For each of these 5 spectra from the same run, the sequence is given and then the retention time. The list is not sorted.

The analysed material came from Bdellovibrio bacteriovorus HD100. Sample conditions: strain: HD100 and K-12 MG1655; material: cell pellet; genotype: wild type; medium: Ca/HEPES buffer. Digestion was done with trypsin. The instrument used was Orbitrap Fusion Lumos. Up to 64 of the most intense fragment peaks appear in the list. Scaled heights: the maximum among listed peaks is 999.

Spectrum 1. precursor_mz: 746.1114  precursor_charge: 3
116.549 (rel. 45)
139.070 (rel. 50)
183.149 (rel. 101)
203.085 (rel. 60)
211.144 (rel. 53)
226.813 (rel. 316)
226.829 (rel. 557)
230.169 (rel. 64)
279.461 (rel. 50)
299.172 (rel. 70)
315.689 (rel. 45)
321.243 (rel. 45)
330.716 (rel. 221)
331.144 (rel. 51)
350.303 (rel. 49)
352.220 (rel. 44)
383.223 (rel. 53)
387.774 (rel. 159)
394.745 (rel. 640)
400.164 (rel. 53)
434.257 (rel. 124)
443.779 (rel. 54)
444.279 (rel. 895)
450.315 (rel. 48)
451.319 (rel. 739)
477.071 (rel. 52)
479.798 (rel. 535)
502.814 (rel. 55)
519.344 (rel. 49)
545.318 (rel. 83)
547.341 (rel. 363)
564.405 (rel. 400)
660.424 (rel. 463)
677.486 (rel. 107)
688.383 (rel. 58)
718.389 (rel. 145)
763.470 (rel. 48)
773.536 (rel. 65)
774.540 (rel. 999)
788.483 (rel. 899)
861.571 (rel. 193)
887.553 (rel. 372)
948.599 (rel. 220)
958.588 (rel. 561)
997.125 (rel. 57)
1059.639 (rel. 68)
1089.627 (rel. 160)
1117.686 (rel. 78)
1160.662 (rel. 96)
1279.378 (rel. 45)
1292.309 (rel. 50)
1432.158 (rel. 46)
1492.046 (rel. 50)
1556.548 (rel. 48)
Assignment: (+304.21)-ELIQVAMAQSSPLIK(+304.21)
How sure: 0.99
Explained peaks: int(PL-CO) = 183.149, int(AM) = 203.085, int(PL) = 211.144, int(QVA) = 299.172, int(MAQ) = 331.144, y4++ = 387.774, b1+ = 434.257, y1+ = 451.319, a2+ = 519.344, b2+ = 547.341, y2+ = 564.405, b3+ = 660.424, y3+ = 677.486, y4+ = 774.540, b4+ = 788.483, y5+ = 861.571, b5+ = 887.553, y6+ = 948.599, b6+ = 958.588, y7-NH3+ = 1059.639, b7+ = 1089.627, b8+ = 1160.662
Elution time: 86.9 minutes

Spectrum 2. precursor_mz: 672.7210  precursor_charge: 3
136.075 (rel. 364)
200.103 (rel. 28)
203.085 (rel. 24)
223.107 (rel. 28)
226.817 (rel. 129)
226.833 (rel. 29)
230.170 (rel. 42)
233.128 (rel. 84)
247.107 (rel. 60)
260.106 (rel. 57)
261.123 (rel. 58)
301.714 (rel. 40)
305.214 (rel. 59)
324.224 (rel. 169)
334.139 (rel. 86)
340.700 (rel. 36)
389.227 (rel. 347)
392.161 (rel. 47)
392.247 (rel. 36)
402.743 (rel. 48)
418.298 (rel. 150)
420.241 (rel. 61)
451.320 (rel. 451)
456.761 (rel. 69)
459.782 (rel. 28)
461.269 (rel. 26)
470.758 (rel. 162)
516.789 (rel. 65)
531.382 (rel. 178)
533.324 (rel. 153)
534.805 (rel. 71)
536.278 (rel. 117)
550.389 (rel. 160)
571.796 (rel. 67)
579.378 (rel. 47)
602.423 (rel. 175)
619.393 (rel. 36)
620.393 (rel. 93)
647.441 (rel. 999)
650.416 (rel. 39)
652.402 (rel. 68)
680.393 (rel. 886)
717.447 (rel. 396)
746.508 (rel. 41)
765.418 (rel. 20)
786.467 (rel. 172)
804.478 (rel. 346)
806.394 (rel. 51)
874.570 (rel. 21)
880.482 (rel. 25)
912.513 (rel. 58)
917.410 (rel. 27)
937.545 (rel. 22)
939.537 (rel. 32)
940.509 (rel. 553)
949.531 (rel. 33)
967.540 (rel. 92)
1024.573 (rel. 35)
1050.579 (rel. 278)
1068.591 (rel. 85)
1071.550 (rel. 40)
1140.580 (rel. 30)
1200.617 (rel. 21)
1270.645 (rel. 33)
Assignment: (+304.21)-DLFPYMAGAVPVK(+304.21)
How sure: 0.99
Explained peaks: Imm-Y = 136.075, int(AGA) = 200.103, int(MA) = 203.085, int(PY-CO) = 233.128, int(MAG) = 260.106, int(PY) = 261.123, intact tag = 305.214, y3++ = 324.224, int(PYM) = 392.161, a1+ = 392.247, b1+ = 420.241, y1+ = 451.320, b2+ = 533.324, y2+ = 550.389, y3+ = 647.441, a3+ = 652.402, b3+ = 680.393, y4+ = 746.508, y6+ = 874.570, a5+ = 912.513, b5+ = 940.509, b6+ = 1071.550, b9+ = 1270.645
Elution time: 86.8 minutes

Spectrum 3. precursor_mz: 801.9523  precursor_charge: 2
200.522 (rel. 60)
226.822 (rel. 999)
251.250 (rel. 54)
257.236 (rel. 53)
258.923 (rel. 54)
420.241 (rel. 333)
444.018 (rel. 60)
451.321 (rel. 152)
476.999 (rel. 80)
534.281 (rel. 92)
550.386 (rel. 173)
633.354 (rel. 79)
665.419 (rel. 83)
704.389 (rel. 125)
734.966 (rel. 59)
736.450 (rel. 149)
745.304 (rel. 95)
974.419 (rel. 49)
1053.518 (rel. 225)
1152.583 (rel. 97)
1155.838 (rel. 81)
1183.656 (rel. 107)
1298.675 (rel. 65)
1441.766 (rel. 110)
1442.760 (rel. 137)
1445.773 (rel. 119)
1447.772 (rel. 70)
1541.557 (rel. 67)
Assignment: (+304.21)-DNVAYADVK(+304.21)
How sure: 0.99
Explained peaks: b1+ = 420.241, y1+ = 451.321, b2+ = 534.281, y2+ = 550.386, b3+ = 633.354, y3+ = 665.419, b4+ = 704.389, y4+ = 736.450, b7+ = 1053.518, b8+ = 1152.583, y8+ = 1183.656
Elution time: 52.6 minutes

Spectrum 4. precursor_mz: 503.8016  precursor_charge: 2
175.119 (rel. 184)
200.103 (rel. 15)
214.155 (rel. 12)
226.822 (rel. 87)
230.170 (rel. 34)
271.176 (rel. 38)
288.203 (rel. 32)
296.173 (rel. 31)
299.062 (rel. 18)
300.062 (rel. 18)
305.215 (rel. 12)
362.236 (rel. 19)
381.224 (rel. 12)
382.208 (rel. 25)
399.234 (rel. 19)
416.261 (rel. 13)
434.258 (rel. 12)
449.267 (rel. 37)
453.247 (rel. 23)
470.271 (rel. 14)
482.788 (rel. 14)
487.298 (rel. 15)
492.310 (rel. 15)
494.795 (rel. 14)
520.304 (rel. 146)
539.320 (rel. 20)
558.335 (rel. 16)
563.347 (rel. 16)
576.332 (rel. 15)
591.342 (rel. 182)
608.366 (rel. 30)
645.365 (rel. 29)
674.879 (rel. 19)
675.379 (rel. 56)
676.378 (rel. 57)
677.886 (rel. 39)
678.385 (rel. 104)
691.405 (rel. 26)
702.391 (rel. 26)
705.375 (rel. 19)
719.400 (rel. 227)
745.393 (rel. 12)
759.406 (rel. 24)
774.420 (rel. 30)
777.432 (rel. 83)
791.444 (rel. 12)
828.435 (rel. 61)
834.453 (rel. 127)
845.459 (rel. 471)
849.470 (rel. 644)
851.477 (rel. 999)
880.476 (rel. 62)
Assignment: (+304.21)-GSAAQIR
How sure: 0.99
Explained peaks: y1+ = 175.119, y2-NH3+ = 271.176, y2+ = 288.203, intact tag = 305.215, b1+ = 362.236, y3-NH3+ = 399.234, y3+ = 416.261, b2+ = 449.267, y4-NH3+ = 470.271, y4+ = 487.298, a3+ = 492.310, precursor-H2O++ = 494.795, b3+ = 520.304, y5+ = 558.335, a4+ = 563.347, b4+ = 591.342, y6+ = 645.365, a5+ = 691.405, b5+ = 719.400
Elution time: 29.4 minutes

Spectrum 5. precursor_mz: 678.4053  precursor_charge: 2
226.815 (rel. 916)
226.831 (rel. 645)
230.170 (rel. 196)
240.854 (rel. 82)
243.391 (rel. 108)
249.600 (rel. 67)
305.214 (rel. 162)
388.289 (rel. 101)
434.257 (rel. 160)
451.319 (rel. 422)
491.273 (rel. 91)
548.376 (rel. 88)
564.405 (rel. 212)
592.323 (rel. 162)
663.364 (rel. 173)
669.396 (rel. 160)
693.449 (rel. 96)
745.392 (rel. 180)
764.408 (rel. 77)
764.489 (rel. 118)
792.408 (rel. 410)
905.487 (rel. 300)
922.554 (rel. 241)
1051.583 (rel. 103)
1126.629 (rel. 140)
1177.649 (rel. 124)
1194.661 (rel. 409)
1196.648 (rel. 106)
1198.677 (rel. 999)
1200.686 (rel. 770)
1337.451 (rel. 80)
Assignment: (+304.21)-EGTAELK(+304.21)
How sure: 0.99
Explained peaks: intact tag = 305.214, b1+ = 434.257, y1+ = 451.319, b2+ = 491.273, y2+ = 564.405, b3+ = 592.323, b4+ = 663.364, precursor-H2O++ = 669.396, y3+ = 693.449, a5+ = 764.408, y4+ = 764.489, b5+ = 792.408, b6+ = 905.487, y6+ = 922.554
Elution time: 46.4 minutes